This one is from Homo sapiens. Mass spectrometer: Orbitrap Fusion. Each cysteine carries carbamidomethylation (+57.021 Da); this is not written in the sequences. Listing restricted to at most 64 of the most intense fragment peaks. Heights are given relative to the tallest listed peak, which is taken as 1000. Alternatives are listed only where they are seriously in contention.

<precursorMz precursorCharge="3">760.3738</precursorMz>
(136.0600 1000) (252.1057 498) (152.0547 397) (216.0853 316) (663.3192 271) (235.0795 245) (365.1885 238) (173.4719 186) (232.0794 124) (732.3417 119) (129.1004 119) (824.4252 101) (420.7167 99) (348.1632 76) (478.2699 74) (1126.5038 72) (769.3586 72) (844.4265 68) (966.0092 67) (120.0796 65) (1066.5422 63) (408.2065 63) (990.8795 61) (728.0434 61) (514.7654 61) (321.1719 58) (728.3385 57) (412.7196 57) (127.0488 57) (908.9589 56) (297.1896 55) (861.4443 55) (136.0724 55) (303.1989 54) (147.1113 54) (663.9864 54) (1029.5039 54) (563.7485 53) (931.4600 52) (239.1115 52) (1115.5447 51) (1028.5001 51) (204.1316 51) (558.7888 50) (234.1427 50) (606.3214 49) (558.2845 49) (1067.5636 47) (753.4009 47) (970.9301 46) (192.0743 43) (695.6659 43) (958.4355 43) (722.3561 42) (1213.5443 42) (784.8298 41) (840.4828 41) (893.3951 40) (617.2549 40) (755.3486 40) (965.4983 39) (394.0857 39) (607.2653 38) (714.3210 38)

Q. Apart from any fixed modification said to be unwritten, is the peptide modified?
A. Yes (phosphorylation on S14).

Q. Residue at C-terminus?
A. K, that is, lysine.

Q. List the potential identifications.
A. NHLLQFALESPAKS(ph)PASSSSK, probability 0.99

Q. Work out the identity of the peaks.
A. {"252.1057": "b2", "663.3192": "y7", "235.0795": "b2-NH3", "365.1885": "b3", "732.3417": "y8-H3PO4", "129.1004": "y1-H2O", "824.4252": "b7", "348.1632": "b3-NH3", "478.2699": "b4", "1126.5038": "y11", "966.0092": "y19-H3PO4(2+) M+1", "120.0796": "immonium F", "1066.5422": "b9", "408.2065": "y4", "514.7654": "y11-H3PO4(2+)", "321.1719": "y3", "728.3385": "y14(2+)", "412.7196": "b7(2+)", "908.9589": "y18-H3PO4(2+)", "297.1896": "internal PAK", "147.1113": "y1", "1029.5039": "y11-H3PO4 M+1", "563.7485": "y11(2+)", "931.4600": "y10-H3PO4", "239.1115": "y5-H2O(2+)", "1115.5447": "y12-H3PO4", "1028.5001": "y11-H3PO4", "558.7888": "y12-H3PO4(2+) M+1", "234.1427": "y2", "606.3214": "b5", "558.2845": "y12-H3PO4(2+)", "1067.5636": "b9 M+1", "753.4009": "b6", "970.9301": "b18-H2O(2+)", "958.4355": "y9", "722.3561": "y20(3+)", "1213.5443": "y12", "755.3486": "y15-NH3(2+)", "965.4983": "y19-H3PO4(2+)", "607.2653": "y12(2+)"}